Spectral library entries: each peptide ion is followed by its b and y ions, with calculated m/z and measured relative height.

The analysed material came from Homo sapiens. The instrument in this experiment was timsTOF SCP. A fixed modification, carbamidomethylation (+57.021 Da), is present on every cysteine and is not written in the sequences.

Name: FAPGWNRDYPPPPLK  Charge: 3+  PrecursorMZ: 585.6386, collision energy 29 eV
<peaks>
(260.197, 41) y2
(357.250, 72) y3
(454.302, 64) y4
(551.355, 28) y5
(598.825, 59) y10 2+
(648.408, 54) y6
(691.864, 44) y11 2+
(720.375, 54) y12 2+
(768.902, 100) y13 2+
(804.420, 79) y14 2+
(804.902, 75) b14 2+
(811.471, 14) y7
(829.410, 58) b7
(944.437, 27) b8
</peaks>

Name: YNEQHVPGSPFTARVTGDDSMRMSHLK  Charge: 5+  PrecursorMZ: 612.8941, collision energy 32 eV
<peaks>
(463.212, 91) b8 2+
(495.255, 100) y8 2+
(615.328, 26) y5
(672.274, 66) b5
(771.342, 50) b6
(902.943, 88) y16 2+
(976.477, 74) y17 2+
(1097.031, 50) y20 2+
</peaks>

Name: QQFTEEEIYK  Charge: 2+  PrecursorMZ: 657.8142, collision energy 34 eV
<peaks>
(257.124, 43) b2
(310.176, 73) y2
(404.193, 86) b3
(423.260, 85) y3
(505.241, 49) b4
(552.303, 51) y4
(681.345, 55) y5
(810.388, 49) y6
(911.436, 99) y7
(1058.504, 100) y8
(1168.516, 47) b9
(1186.563, 46) y9
</peaks>

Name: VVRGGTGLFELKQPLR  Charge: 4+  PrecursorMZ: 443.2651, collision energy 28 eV
<peaks>
(321.208, 100) y5 2+
(385.256, 62) y3
(469.288, 45) b5
(513.314, 51) y4
(515.806, 67) y8 2+
(570.336, 49) b6
(627.357, 30) b7
(641.409, 57) y5
(740.441, 48) b8
(754.493, 41) y6
(883.536, 51) y7
</peaks>

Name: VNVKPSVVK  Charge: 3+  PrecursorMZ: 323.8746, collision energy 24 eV
<peaks>
(246.181, 63) y2
(313.187, 5) b3
(412.255, 66) b8 2+
(432.282, 67) y4
(441.282, 57) b4
(529.334, 100) y5
(625.367, 34) b6
(657.429, 33) y6
</peaks>

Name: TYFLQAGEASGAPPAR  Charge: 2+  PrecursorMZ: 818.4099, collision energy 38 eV
<peaks>
(265.118, 65) b2
(343.209, 75) y3
(412.187, 61) b3
(440.262, 90) y4
(525.271, 41) b4
(568.320, 100) y6
(653.329, 31) b5
(655.352, 61) y7
(724.366, 30) b6
(726.389, 35) y8
(855.432, 43) y9
(910.430, 31) b8
(912.453, 72) y10
(981.468, 33) b9
(983.490, 80) y11
(1111.549, 49) y12
(1196.558, 12) b12
</peaks>

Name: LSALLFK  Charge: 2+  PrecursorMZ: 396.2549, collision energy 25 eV
<peaks>
(272.160, 79) b3
(294.181, 100) y2
(407.265, 87) y3
(591.386, 75) y5
(678.419, 57) y6
</peaks>

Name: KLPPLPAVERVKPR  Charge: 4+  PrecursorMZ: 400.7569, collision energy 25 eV
<peaks>
(436.292, 86) b4
(442.277, 91) y7 2+
(477.796, 91) y8 2+
(526.322, 100) y9 2+
(549.376, 95) b5
</peaks>

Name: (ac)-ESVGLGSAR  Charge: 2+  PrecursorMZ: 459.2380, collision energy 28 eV
<peaks>
(358.161, 47) b3
(390.210, 95) y4
(415.182, 79) b4
(503.294, 76) y5
(560.315, 100) y6
(585.288, 49) b6
(672.320, 33) b7
(746.416, 65) y8
</peaks>

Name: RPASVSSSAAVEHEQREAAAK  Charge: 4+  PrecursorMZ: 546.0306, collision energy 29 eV
<peaks>
(289.187, 28) y3
(299.669, 28) b6 2+
(325.198, 12) b3
(343.185, 30) b7 2+
(360.224, 33) y4
(386.701, 39) b8 2+
(412.230, 50) b4
(422.220, 49) b9 2+
(457.738, 36) b10 2+
(489.267, 11) y5
(511.299, 100) b5
(520.268, 25) y9 2+
(584.789, 32) y10 2+
(598.331, 77) b6
(634.323, 73) y11 2+
(645.368, 10) y6
(669.842, 75) y12 2+
(685.363, 32) b7
(704.844, 43) b14 2+
(705.360, 41) y13 2+
(748.876, 66) y14 2+
(772.395, 19) b8
(773.426, 28) y7
(792.392, 28) y15 2+
(835.908, 51) y16 2+
(843.432, 20) b9
(885.442, 13) y17 2+
(902.469, 25) y8
(914.469, 29) b10
(1013.537, 17) b11
(1039.528, 21) y9
(1168.571, 5) y10
(1267.639, 19) y11
</peaks>